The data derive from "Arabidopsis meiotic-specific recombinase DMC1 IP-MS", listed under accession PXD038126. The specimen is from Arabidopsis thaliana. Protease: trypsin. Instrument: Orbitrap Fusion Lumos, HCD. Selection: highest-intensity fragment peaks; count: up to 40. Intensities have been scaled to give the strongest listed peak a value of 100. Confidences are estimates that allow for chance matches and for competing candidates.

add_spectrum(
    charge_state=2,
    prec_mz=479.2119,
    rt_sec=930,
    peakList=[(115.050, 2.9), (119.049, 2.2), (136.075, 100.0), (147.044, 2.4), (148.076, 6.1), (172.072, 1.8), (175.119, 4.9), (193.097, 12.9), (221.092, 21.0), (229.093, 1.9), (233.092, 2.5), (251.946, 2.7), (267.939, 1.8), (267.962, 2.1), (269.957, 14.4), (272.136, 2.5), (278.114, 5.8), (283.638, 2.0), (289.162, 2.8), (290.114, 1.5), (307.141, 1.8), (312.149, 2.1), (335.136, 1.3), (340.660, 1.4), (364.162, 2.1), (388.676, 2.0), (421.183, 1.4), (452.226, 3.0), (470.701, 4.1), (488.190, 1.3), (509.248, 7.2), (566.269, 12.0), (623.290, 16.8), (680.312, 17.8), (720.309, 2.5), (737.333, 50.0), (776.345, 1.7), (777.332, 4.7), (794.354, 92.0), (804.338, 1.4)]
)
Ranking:
  YGGGGGGYNR | 99%
PTMs: none
Calculated monoisotopic mass: 956.4100 Da
Precursor error: -0.8 ppm
Explained intensity: 89%
Precursor neutral mass: 956.409 Da
Residues the ladder does not order: none
Identified fragments: 115.05 internal GG, 136.08 Y immonium, 172.07 internal GGG, 175.12 y1+, 193.10 a2+, 221.09 b2+, 229.09 internal GGGG, 272.14 y2-NH3+, 278.11 b3+, 283.64 y5++, 289.16 y2+, 307.14 a4+, 312.15 y6++, 335.14 b4+, 340.66 y7++, 452.23 y3+, 470.70 precursor-NH3++, 488.19 b7-H2O+, 509.25 y4+, 566.27 y5+, 623.29 y6+, 680.31 y7+, 720.31 y8-NH3+, 737.33 y8+, 777.33 y9-NH3+, 794.35 y9+